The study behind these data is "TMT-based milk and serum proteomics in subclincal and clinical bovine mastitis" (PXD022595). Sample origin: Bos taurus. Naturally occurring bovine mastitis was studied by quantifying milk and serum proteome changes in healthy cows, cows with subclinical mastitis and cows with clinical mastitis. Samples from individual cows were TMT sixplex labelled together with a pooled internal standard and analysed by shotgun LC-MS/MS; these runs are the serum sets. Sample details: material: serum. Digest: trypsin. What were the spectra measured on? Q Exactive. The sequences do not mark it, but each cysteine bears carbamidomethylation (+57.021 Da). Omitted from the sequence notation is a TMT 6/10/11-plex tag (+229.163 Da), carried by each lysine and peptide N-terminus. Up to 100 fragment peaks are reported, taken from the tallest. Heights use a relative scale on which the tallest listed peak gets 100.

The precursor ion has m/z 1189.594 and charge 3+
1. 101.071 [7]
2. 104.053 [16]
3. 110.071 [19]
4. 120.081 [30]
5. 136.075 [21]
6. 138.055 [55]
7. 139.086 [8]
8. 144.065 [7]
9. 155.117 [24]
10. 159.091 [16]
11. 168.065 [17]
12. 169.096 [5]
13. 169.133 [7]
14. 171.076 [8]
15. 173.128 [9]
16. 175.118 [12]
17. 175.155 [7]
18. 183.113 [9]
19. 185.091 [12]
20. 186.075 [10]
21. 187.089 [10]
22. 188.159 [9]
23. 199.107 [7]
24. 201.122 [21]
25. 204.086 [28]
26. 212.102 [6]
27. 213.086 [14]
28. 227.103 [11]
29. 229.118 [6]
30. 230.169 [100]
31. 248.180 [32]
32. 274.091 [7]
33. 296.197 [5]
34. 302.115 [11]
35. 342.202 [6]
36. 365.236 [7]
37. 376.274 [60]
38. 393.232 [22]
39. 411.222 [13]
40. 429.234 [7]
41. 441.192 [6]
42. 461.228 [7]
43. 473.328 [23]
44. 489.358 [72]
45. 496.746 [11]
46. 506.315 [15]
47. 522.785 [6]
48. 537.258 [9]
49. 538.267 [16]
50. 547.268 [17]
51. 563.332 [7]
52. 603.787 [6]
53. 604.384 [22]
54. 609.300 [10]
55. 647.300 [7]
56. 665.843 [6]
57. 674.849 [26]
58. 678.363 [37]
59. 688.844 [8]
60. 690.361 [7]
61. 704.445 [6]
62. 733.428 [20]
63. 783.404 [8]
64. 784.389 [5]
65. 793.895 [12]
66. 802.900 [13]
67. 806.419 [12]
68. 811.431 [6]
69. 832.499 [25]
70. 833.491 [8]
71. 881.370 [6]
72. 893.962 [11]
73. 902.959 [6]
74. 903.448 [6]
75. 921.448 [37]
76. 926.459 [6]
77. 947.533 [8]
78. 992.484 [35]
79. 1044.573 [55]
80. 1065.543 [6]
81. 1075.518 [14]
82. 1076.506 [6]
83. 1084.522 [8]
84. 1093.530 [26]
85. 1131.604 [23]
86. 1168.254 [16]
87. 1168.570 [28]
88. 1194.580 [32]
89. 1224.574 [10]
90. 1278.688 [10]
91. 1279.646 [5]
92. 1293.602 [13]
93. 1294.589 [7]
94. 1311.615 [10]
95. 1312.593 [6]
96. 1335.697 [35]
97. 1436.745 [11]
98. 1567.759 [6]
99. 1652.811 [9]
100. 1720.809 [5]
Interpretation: YLGDQDATMSILDISM[Oxidation]MTGFSPDVEDLK
Probability correct: 0.60
Close rivals: YLGDQDATMSILDISMM[Oxidation]TGFSPDVEDLK (confidence 0.25)
The doubt is over which residue is modified.
Taxon: Bos taurus
Observed mass: 3565.760 Da
Peak labels, assuming the first: 230.17 (tag ion); 489.36 (y2); 376.27 (y1); 1044.57 (y7); 678.36 (b4); 921.45 (b6); 1335.70 (y10); 992.48 (b7); 120.08 (imm. F); 1093.53 (b8); 832.50 (y5); 1131.60 (y8); 604.38 (y3); 393.23 (b1); 136.08 (imm. Y); 201.12 (internal SI); 733.43 (y4); 104.05 (imm. M); 506.32 (b2); 1075.52 (b8-H2O); 213.09 (internal PD); 1293.60 (b10-H2O); 806.42 (b5); 185.09 (internal SP); 1436.75 (y11); 1224.57 (b9); 1311.62 (b10); 1278.69 (y9); 1652.81 (b13); 183.11 (internal SI-H2O); 173.13 (internal SI-CO); 947.53 (y6); 429.23 (internal SILD); 365.24 (a1); 101.07 (imm. Q); 563.33 (b3); 1294.59 (b10-NH3); 903.45 (b6-H2O); 522.79 (y7++); 342.20 (internal ILD); 1065.54 (a8); 1567.76 (y12); 1076.51 (b8-NH3); 229.12 (internal LD); 784.39 (y12++)